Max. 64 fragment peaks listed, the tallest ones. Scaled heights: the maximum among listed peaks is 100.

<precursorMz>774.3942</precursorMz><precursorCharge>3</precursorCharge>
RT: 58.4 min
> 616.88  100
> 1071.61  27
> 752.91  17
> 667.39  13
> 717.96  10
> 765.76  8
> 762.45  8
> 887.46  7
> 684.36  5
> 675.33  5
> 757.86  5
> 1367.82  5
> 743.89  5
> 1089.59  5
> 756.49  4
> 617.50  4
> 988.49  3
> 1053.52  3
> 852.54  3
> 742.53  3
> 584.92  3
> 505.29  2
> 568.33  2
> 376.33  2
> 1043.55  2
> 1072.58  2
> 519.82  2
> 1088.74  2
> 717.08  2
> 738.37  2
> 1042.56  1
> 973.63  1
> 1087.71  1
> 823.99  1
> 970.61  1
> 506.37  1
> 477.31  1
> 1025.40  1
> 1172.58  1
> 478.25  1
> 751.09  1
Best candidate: [Acetyl]-SSDASQGVITTPPPPSM[Oxidation]PHK[TMT6plex]
Assignment confidence: 0.99
Modifications: acetylation on the N-terminus, oxidation on M17 and a TMT 6/10/11-plex tag on K20; Formula: C97[13C]4H162N25[15N]O34S; Calculated monoisotopic mass: 2320.1572 Da; Precursor error: +1.5 ppm; Intensity explained: 69%; Protein: Gamma-adducin (ADD3, Q9UEY8); Residues: 2-21; Order not shown by the fragments: S1-Q6, V8-I9, P14-H19
Interpreted peaks:
y(1) +K[TMT6plex]	376.33
y(7)^2+	519.82
y(8)^2+ +P	568.33
y(9)^2+ +P	616.88
y(10)^2+ +T	667.39
y(11)^2+ +T	717.96
y(14)^2+ +GVI	852.54
b(7)	675.33
b(9) +VI	887.46
b(10) +T	988.49
b(11) +T	1089.59
b(8)-18	756.49
b(11)-18	1071.61
b(12)-18^2+	584.92
b(11)-18 isotope	1072.58

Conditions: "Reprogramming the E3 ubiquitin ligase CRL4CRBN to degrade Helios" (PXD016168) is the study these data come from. Taxon: Homo sapiens. Conditions of this sample: run type: fraction series; strain: Jurkat; material: cells; health: T-cell acute lymphoblastic leukemia cell line; time: 4 hours; tmt channels: vehicle (DMSO) x3, ALV1 1 µM, ALV2 1 µM; fraction: 14. The protease here was trypsin. Instrument: Orbitrap Fusion Lumos (fragmentation by CID). Fragment m/z values are accurate only to about 0.5.